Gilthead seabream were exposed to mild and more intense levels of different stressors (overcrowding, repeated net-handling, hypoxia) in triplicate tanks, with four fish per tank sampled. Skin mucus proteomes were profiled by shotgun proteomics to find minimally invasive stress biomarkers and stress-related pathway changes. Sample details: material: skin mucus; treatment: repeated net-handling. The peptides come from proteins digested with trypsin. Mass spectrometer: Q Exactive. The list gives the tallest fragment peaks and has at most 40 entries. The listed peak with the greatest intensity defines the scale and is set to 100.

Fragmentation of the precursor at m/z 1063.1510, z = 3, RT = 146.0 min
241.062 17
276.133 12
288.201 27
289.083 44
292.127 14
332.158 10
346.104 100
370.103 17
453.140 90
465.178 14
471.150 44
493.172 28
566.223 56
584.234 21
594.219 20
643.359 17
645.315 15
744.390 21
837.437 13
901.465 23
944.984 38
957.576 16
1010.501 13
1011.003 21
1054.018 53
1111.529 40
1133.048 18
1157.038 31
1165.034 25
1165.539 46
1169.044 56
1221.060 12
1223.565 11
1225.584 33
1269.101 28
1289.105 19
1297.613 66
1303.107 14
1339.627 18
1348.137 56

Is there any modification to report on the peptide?
Yes. To report: acetylation on the N-terminus.

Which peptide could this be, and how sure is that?
(+42.01)-MDGFTGSLDDSMSGASVSDVNDRLSALELR
Reliability: 99%
Could also be: nothing close

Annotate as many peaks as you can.
288.201,y2 +LR
957.576,y8
643.359,y11++ +VND
744.390,y13++ +SD
837.437,y15++ +SV
901.465,y17++ +GA
944.984,y18++ +S
1010.501,y19++ +M
1054.018,y20++ +S
1111.529,y21++ +D
1169.044,y22++ +D
1225.584,y23++ +L
1269.101,y24++ +S
1297.613,y25++ +G
1348.137,y26++ +T
289.083,b2 +(+42.01)-MD
346.104,b3 +G
493.172,b4 +F
594.219,b5 +T
1289.105,y25-NH3++
1339.627,y26-NH3++
465.178,a4
566.223,a5
1011.003,y19++ iso1

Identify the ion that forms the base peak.
mz=346.104; ion=b3; description=the first 3 residues (MDG), charge 1+

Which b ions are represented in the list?
b2, b3, b4 and b5.